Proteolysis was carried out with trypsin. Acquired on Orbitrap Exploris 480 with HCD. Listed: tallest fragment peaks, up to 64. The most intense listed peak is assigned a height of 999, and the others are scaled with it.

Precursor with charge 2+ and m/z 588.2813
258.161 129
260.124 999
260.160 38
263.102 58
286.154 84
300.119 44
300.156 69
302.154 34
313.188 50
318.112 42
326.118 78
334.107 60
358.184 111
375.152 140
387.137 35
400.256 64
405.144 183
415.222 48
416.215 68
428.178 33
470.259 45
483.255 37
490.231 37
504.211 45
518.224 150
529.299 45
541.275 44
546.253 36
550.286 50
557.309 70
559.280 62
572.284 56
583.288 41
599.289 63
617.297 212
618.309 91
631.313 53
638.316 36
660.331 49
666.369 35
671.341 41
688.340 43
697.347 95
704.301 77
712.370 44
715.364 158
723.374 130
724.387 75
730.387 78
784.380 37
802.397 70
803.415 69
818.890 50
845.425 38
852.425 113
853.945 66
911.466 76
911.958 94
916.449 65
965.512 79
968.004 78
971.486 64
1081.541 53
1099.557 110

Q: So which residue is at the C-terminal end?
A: It is glycine (G).

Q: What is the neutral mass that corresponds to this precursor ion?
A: 1174.548 Da, calculated as (m/z − 1.00728) × 2.

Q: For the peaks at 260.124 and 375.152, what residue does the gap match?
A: The spacing of 115.028 matches aspartate (D), whose residue mass is 115.027.

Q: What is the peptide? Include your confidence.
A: VLSDMAIADPSG
Estimated probability: 99%
Also possible: none

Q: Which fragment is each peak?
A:
- y3, 260.124
- y4, 375.152
- y6, 559.280
- b4, 415.222
- b5, 546.253
- b6, 617.297
- b7, 730.387
- b9, 916.449
- y5-H2O, 428.178
- b6-H2O, 599.289
- b7-H2O, 712.370
- int. DPS, 300.119
- int. IAD, 300.156
- int. DMA, 318.112
- int. SDM, 334.107
- int. SDMA, 405.144

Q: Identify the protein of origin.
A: Large ribosomal subunit protein bL20 (rplT, Q1D6E1), residues 93 to 104.

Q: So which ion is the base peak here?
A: The ion y3 gives the peak at m/z 260.124; it corresponds to the last 3 residues (PSG), charge 1+.